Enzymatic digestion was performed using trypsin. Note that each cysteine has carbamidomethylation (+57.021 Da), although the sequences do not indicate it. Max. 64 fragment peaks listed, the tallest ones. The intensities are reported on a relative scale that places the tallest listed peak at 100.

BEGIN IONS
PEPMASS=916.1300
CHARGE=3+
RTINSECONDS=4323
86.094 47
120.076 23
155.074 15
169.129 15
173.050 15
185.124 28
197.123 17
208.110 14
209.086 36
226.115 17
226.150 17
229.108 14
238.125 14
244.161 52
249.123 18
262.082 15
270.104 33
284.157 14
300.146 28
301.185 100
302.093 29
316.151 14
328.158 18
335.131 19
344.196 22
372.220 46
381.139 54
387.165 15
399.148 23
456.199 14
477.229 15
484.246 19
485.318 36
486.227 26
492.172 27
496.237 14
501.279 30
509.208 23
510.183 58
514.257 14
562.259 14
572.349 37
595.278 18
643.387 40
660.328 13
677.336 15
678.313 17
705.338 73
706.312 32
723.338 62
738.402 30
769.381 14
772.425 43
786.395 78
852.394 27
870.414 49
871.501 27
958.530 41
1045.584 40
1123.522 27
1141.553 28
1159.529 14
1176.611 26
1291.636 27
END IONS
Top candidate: [-17.0265]-QPGDEPVFTSTLALDM[+15.9949]SSVEASLAGPK
Certainty: probable, 90%
Chemical formula: C119H188N28O44S | Calculated monoisotopic mass: 2745.3055 Da | Error: +22.8 ppm | Bonds covered: 14 of 26 | Order taken from the database: Q1-P2, G3-D4, P6-V7, F8-M16, P26-K27
Fragment annotation:
Imm-L/I: 86.094
b2: 209.086
a3: 238.125
y2: 244.161
int FT: 249.123
y3-NH3: 284.157
y3: 301.185
int SVE: 316.151
int PVF: 344.196
y4: 372.220
b4: 381.139
int PGDE: 399.148
y5: 485.318
b5-H2O: 492.172
b5: 510.183
y11-H2O 2+: 514.257
y6: 572.349
int PGDEPV: 595.278
y7: 643.387
a7: 678.313
b7: 706.312
y8: 772.425
y9: 871.501
y10: 958.530
y11: 1045.584